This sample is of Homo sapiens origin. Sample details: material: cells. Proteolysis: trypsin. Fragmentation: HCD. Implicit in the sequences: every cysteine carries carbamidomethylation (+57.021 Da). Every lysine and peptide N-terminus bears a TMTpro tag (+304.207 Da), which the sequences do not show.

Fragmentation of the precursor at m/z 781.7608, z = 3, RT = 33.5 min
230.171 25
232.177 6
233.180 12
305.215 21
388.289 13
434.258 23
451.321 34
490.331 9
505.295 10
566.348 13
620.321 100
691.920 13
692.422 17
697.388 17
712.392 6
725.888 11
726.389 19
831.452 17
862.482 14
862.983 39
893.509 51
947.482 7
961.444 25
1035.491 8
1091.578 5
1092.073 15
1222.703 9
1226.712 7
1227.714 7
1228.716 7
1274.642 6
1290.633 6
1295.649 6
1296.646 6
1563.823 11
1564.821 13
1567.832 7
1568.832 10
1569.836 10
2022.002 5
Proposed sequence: EADPEDGKPVMDK
Probability: 0.99
Mods: only the fixed ones | Molecular formula: C83[13C]21H170N18[15N]6O33S | Monoisotopic mass: 2342.2609 Da | Mass error: -0.2 ppm | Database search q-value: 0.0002 | Species: Homo sapiens
Fragment assignments:
230.171 25 ?
232.177 6 ?
233.180 12 ?
305.215 21 cleaved tag
388.289 13 ?
434.258 23 b1
451.321 34 y1
490.331 9 GK internal
505.295 10 b2
566.348 13 y2
620.321 100 b3
691.920 13 y7++
692.422 17 y7++ isotope
697.388 17 y3
712.392 6 ?
725.888 11 b8++
726.389 19 b8++ isotope
831.452 17 PEDGK internal
862.482 14 y10++
862.983 39 ?
893.509 51 y5
947.482 7 ?
961.444 25 b6
1035.491 8 ?
1091.578 5 ?
1092.073 15 ?
1222.703 9 ?
1226.712 7 ?
1227.714 7 ?
1228.716 7 ?
1274.642 6 ?
1290.633 6 ?
1295.649 6 ?
1296.646 6 ?
1563.823 11 ?
1564.821 13 ?
1567.832 7 ?
1568.832 10 ?
1569.836 10 ?
2022.002 5 ?